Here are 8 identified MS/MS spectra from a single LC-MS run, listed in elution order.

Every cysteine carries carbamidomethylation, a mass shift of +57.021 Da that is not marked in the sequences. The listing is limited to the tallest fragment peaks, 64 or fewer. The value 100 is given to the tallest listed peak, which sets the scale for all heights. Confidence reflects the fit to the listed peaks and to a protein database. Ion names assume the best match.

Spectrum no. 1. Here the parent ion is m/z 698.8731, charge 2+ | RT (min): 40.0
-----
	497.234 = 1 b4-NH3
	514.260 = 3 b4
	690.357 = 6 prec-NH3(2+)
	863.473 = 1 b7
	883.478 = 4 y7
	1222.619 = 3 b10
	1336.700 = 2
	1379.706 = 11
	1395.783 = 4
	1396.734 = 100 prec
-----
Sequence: RIEDVHLLMDR
Reliability: 0.90
Lower-ranked matches: none

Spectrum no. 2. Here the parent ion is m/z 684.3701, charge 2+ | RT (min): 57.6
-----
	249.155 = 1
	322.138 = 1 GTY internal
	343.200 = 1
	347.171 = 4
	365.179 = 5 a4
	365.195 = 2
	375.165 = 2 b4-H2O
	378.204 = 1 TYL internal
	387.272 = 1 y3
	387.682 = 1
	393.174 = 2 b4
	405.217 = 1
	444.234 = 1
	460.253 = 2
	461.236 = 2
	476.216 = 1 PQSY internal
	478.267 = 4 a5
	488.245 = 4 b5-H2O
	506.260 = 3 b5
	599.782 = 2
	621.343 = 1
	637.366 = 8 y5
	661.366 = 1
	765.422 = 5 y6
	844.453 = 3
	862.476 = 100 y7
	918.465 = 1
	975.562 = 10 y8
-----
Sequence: AGTYLPQSYLVR
Reliability: 0.90
Lower-ranked matches: none

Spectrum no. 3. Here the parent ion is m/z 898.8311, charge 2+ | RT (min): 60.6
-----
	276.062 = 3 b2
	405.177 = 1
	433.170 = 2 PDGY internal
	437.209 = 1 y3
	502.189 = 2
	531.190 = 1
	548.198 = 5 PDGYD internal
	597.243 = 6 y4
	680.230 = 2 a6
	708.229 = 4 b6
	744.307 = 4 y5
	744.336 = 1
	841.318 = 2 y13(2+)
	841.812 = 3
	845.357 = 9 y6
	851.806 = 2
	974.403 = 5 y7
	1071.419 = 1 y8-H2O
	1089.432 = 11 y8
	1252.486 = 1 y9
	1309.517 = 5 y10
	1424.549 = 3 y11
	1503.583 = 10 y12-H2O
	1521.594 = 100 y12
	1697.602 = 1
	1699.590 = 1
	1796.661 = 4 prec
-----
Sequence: DCPDGYDETFCFDR
Reliability: 0.99
Lower-ranked matches: none

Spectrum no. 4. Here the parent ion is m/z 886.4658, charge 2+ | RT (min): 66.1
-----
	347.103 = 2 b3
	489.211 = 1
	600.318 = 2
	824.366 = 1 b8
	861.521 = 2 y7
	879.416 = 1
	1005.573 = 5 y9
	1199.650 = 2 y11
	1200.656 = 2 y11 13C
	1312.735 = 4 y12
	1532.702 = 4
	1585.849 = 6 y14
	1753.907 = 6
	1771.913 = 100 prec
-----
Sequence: ADCILGHGSPVLTLYR
Reliability: 0.90
Lower-ranked matches: none

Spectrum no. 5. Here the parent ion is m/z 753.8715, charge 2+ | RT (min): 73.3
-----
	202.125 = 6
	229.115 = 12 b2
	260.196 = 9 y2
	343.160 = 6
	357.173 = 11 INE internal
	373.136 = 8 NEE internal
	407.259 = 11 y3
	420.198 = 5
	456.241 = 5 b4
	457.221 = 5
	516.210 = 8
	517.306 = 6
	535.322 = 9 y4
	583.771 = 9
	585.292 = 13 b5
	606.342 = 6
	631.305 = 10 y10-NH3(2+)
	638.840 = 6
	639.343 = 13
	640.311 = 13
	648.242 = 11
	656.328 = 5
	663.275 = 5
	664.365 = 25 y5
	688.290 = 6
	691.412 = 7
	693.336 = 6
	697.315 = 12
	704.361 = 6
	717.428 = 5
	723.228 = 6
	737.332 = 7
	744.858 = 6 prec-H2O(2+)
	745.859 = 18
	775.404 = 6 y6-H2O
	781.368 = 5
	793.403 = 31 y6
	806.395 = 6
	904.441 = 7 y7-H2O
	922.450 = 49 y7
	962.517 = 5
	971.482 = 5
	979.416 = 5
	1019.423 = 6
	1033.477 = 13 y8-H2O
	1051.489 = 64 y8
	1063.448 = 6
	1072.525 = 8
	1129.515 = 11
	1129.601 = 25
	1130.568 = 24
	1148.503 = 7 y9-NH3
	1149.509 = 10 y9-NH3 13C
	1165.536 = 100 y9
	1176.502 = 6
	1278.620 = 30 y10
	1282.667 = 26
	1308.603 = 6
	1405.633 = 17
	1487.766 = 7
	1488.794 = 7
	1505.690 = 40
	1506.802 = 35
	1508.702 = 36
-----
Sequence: DIINEEEEQFLK
Reliability: 0.99
Lower-ranked matches: none

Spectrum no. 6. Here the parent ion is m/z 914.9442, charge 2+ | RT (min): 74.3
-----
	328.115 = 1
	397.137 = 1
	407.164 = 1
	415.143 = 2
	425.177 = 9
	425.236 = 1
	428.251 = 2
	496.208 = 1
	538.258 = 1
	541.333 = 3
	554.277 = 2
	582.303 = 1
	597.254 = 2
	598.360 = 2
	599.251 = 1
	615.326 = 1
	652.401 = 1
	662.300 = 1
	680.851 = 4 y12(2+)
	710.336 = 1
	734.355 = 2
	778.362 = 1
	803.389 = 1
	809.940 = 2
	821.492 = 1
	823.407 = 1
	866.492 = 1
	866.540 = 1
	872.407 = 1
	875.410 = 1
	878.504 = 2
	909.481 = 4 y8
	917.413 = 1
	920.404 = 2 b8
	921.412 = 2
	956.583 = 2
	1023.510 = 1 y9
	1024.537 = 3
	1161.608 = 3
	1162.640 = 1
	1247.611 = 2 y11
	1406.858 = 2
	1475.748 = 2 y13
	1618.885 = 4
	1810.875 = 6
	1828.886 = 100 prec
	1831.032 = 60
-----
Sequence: [-17.0265]-QIEDISHNPSFAFNVK
Reliability: 0.90
Lower-ranked matches: none

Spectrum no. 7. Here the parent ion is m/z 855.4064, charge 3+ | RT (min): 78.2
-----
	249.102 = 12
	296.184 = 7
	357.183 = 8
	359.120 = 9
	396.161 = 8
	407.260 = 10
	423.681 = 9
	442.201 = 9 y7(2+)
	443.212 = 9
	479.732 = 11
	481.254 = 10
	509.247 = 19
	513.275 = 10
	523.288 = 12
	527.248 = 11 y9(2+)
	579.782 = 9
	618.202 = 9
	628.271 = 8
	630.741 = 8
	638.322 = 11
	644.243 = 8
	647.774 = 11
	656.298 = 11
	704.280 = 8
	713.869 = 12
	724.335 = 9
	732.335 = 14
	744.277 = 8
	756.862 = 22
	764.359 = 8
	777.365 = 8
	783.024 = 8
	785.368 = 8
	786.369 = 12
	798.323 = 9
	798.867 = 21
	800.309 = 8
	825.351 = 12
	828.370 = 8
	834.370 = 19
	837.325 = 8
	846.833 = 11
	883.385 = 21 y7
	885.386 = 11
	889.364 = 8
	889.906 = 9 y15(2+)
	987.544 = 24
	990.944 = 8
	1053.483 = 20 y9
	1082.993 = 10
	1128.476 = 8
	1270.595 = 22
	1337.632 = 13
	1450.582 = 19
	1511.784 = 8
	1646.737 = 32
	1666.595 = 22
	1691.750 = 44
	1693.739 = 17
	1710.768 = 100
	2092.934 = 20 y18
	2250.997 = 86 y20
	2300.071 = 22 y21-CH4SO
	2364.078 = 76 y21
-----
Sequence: TVLSANAEHM[+15.9949]AQIEGLMDDIDFK
Reliability: 0.90
Lower-ranked matches: none

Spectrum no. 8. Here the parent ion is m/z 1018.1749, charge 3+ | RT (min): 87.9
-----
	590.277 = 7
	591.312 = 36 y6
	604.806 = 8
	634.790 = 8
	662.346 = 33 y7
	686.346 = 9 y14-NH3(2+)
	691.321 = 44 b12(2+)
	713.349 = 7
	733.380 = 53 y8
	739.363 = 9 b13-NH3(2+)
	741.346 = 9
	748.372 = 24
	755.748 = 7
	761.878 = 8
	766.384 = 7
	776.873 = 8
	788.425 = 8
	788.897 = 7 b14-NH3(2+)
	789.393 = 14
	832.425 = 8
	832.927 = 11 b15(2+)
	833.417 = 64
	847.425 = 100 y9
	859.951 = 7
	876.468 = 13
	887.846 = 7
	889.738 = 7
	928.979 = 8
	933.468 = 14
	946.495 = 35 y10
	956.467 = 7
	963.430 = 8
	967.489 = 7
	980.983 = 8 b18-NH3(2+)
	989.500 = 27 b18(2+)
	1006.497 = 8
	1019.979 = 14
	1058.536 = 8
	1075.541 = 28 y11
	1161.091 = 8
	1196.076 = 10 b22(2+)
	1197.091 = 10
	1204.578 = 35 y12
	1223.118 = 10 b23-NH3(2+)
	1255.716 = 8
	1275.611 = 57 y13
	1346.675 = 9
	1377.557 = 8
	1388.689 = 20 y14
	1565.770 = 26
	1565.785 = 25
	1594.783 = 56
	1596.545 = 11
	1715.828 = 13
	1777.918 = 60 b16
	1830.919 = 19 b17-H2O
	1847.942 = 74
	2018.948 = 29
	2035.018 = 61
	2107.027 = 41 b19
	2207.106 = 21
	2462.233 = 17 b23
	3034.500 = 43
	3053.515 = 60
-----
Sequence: LPKPWNQSDADELVALAEEVNAAQTGSAK
Reliability: 0.90
Lower-ranked matches: none

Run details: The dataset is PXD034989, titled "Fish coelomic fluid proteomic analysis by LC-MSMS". The proteins had been digested by trypsin. MS/MS acquired on timsTOF Pro.